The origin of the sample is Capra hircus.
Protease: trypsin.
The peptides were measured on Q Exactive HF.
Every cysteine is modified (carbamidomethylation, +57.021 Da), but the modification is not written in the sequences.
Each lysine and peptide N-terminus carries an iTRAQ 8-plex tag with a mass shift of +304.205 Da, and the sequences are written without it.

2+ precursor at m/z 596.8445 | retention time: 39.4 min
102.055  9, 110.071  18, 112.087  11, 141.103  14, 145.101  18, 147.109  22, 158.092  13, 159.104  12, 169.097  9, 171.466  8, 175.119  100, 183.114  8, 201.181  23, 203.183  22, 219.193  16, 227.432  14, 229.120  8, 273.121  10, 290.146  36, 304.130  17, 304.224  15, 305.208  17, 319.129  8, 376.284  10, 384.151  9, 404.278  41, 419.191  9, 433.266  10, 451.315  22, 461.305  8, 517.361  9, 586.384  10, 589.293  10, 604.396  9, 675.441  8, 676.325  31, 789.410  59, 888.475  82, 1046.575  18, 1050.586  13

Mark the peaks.
102.055 -> Imm-E, 112.087 -> Imm-R-NH3, 158.092 -> y1-NH3, 175.119 -> y1, 229.120 -> VE internal, 273.121 -> y2-NH3, 290.146 -> y2, 376.284 -> a1, 404.278 -> b1, 419.191 -> y3, 517.361 -> b2, 586.384 -> b3-H2O, 589.293 -> y5, 604.396 -> b3, 676.325 -> y6, 789.410 -> y7

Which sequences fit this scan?
VLSAVEDR, secure